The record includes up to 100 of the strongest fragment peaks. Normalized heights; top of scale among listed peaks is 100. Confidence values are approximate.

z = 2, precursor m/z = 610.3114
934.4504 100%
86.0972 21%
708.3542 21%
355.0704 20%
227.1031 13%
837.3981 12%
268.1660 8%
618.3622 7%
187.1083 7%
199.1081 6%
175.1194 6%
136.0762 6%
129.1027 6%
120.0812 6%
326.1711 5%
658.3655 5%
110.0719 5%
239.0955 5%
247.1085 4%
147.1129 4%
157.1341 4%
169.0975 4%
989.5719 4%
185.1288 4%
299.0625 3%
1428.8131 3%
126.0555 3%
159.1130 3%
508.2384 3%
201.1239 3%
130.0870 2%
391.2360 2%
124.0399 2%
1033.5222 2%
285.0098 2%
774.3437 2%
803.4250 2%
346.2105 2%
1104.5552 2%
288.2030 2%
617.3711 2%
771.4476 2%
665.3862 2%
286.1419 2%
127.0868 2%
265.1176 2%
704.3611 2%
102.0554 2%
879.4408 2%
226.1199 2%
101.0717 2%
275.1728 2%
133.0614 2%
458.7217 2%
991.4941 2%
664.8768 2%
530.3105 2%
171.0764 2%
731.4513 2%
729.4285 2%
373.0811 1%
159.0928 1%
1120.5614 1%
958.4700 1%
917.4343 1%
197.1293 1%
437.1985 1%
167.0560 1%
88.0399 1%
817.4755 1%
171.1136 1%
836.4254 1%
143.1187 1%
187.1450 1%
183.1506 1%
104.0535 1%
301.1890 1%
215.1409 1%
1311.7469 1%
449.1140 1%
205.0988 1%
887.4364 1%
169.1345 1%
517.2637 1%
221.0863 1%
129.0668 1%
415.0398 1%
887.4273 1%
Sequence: VSVPEVTAMMR (confidence 99%)
Mass error: -1.5 ppm; Backbone bonds with an ion: 8 of 10; Residues the ladder does not order: V6-T7
Annotation: 102.0554 is immonium E, 104.0535 is immonium M, 159.1130 is a2, 169.0975 is b2-H2O, 169.1345 is internal-VP-CO, 175.1194 is y1, 187.1083 is b2, 197.1293 is internal-VP, 199.1081 is internal-PE-CO, 201.1239 is internal-VT, 227.1031 is internal-PE, 268.1660 is b3-H2O, 326.1711 is internal-VPE, 437.1985 is y3, 458.7217 is y8-H2O²⁺, 508.2384 is y4, 517.2637 is y9²⁺, 708.3542 is y6, 837.3981 is y7, 934.4504 is y8, 1033.5222 is y9, 1120.5614 is y10

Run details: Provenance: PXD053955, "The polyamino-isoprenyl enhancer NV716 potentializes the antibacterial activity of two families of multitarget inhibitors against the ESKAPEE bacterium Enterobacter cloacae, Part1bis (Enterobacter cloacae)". Taxon: Enterobacter cloacae. Recorded for this sample: strain: ATCC 23355; material: cell lysate; extract: streptavidin enrichment of click-labelled proteins. Protease used: trypsin. Acquisition instrument: Q Exactive Plus. Peaks come from MaxQuant's processed lists, in which most multiply charged fragments are given as 1+.